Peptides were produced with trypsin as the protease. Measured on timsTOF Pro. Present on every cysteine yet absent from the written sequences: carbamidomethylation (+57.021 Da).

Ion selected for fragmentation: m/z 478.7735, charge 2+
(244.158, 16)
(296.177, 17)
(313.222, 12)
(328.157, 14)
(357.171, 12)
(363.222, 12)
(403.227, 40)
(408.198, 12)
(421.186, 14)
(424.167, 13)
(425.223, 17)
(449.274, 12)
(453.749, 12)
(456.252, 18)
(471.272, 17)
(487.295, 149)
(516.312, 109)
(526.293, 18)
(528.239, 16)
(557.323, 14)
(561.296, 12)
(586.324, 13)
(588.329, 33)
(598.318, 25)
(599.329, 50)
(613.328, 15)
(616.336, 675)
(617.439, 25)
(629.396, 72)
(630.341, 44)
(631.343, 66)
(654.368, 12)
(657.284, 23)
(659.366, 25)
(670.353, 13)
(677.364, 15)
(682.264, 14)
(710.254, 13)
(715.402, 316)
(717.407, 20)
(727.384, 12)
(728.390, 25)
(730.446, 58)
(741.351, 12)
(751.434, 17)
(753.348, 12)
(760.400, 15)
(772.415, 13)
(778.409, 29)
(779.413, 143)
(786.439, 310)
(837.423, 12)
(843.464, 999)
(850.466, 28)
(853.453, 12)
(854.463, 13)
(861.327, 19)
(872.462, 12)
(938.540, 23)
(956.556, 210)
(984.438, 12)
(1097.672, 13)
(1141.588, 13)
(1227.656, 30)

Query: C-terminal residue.
Arginine, i.e. R.

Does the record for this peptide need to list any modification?
No.

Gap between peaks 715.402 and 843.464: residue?
A gap of 128.062 fits glutamine (Q), residue mass 128.059.

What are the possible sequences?
1. IQVEQALR (prob. 0.90)

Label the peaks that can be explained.
313.222 is a3 | 487.295 is y4 | 598.318 is b5 | 616.336 is y5 | 715.402 is y6 | 843.464 is y7

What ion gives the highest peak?
The signal at m/z 843.464 is annotated y7: the last 7 residues (QVEQALR), charge 1+.

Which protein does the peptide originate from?
LYR motif-containing protein Cup1-like N-terminal domain-containing protein (PDIGIT_LOCUS4338, A0A9W4U7S4), residues 391 to 398.

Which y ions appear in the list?
y4, y5, y6 and y7.